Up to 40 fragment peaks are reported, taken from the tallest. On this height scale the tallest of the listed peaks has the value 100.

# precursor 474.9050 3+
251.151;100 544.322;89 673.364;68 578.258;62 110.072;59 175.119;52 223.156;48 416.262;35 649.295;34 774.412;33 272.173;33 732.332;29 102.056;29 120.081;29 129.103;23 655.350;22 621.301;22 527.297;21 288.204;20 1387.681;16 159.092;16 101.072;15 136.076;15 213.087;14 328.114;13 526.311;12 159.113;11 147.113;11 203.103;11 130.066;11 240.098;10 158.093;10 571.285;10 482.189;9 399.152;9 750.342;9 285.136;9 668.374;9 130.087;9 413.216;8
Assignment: HLPDDATEQQLR, 99%
PTMs: none | Formula: C59H95N19O22 | Calculated mass: 1421.6899 Da | Precursor mass error: +2.3 ppm | Matched intensity: 77% | Cleavages seen: 8 of 11 | Source protein: RNA-binding protein, putative (30M24.225, Q586R7) | Residues: 131-142
Annotation: y1 175.119, y2 288.204, y3 416.262, y4 544.322, y5 673.364, y6 774.412, b2 251.151, b5 578.258, b6 649.295, b7 750.342, y1-NH3 158.093, y4-H2O 526.311, y4-NH3 527.297, y5-H2O 655.350, b7-H2O 732.332, a2 223.156, a6 621.301, internal PD 213.087, internal PDD 328.114, internal PDDA 399.152, immonium Q 101.072, immonium E 102.056, immonium H 110.072

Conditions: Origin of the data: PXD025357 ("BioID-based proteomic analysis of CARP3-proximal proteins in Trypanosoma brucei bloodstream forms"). Sample source (organism): Trypanosoma brucei. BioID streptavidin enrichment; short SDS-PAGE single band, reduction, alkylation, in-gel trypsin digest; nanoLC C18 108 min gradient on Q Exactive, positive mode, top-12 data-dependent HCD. The sample: material: cells; time: bloodstream form. The digest was prepared with trypsin. Instrument | Q Exactive. Fragment peaks have been charge-reduced to 1+ wherever their charge could be determined.